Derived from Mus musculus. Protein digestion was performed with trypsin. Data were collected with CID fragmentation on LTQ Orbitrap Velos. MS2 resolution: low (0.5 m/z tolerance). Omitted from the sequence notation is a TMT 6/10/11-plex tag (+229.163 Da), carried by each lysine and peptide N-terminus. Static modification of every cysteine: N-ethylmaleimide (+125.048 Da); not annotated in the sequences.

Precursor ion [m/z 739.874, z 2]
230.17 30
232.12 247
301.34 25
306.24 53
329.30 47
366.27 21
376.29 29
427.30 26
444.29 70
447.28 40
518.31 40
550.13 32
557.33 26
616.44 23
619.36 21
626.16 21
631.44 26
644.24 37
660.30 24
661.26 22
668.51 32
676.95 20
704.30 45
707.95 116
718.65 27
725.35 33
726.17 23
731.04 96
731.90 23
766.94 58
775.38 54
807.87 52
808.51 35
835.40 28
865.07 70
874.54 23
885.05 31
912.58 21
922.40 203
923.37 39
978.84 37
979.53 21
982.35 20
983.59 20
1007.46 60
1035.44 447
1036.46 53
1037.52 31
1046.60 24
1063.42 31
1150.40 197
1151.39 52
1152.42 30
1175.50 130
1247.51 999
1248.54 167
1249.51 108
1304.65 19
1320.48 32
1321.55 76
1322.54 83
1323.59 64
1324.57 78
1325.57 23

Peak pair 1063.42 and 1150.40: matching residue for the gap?
The gap comes to 86.98. The residue that fits is serine (S), residue mass 87.03.

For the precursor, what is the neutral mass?
Using (m/z − 1.00728) × 2, the mass is 1477.733 Da.

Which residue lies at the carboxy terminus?
Arginine, R.

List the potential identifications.
VSCMFIPDGR - near certain

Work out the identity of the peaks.
232.12 (y2+), 444.29 (y4+), 557.33 (y5+), 704.30 (y6+), 835.40 (y7+), 1063.42 (y8+), 1150.40 (y9+), 329.30 (b1+), 644.24 (b3+), 775.38 (b4+), 922.40 (b5+), 1035.44 (b6+), 1247.51 (b8+), 1304.65 (b9+), 301.34 (a1+), 616.44 (a3+), 1007.46 (a6+), 731.04 (prec-H2O++), 923.37 (b5+ 13C), 1036.46 (b6+ 13C), 1151.39 (y9+ 13C), 1248.54 (b8+ 13C)